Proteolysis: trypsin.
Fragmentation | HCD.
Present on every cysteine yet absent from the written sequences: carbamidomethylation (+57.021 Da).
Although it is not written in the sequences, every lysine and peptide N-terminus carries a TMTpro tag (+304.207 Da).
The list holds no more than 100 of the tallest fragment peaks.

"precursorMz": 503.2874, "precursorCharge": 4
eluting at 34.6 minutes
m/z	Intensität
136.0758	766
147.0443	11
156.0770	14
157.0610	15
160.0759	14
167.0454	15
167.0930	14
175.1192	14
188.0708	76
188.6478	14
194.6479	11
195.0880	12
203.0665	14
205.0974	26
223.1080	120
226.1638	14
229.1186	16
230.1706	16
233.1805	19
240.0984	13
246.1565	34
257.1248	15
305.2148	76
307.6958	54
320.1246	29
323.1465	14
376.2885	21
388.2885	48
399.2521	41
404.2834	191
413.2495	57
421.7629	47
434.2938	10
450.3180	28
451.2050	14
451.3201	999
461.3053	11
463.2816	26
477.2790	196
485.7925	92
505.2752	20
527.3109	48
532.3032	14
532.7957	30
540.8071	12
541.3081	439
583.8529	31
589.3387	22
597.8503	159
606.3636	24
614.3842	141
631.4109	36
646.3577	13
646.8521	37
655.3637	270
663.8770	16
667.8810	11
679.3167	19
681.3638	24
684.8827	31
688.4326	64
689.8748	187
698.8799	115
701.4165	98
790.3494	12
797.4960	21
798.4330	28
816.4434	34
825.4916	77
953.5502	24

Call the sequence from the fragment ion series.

The precursor's neutral mass is 2009.120 Da, given m/z 503.2874 and charge 4+.

From a start of water plus a proton (19.018), the y ions read from the C-terminal end:
y1 451.3201: +432.3023 = K(+304.21)
y2 614.3842: +163.0641 = Y
y3 701.4165: +87.0323 = S
y4 816.4434: +115.0269 = D
The gap from the last y ion to the whole peptide (MH+) is 1193.68, which corresponds to a stretch that the mass alone does not identify

b-ion ladder, read starting at the N-terminus, from a single proton (1.007):
b1 404.2834: +403.2761 = V with the terminal +304.21
b3 631.4109: +227.1275 = maybe A + R, or L/I + N, or Q + V; order not shown
b4 688.4326: +57.0217 = G
b5 825.4916: +137.0590 = H
b6 953.5502: +128.0586 = Q

From b 953.5502, y 816.4434 and the neutral mass: 241.14 = maybe L/I + Q; order not shown

Together the steps give V<227.1275>GHQ<241.14>DSYK, with each open stretch written as its mass.

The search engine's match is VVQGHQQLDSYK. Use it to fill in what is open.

227.1275 = VQ (calculated 227.127)
241.14 = QL (calculated 241.143)
Calculated mass 2009.119 Da; observed 2009.120 Da.

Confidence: 0.99
Ion assignments: {"136.0758": "immonium Y", "167.0930": "int(GH-CO)", "195.0880": "int(GH)", "203.0665": "int(DS)", "226.1638": "y(1)++", "229.1186": "int(LD)", "257.1248": "int(QQ)", "305.2148": "whole tag", "307.6958": "y(2)++", "323.1465": "int(QGH)", "376.2885": "a(1)", "404.2834": "b(1)", "413.2495": "b(5)++", "434.2938": "y(1)-NH3", "451.2050": "int(QGHQ)", "451.3201": "y(1)", "477.2790": "b(6)++", "532.3032": "b(7)-H2O++", "532.7957": "b(7)-NH3++", "541.3081": "b(7)++", "589.3387": "b(8)-NH3++", "597.8503": "b(8)++", "614.3842": "y(2)", "631.4109": "b(3)", "646.3577": "b(9)-H2O++", "646.8521": "b(9)-NH3++", "655.3637": "b(9)++", "681.3638": "y(9)-H2O++", "688.4326": "b(4)", "689.8748": "b(10)-H2O++", "698.8799": "b(10)++", "701.4165": "y(3)", "797.4960": "a(5)", "798.4330": "y(4)-H2O", "816.4434": "y(4)", "825.4916": "b(5)", "953.5502": "b(6)"}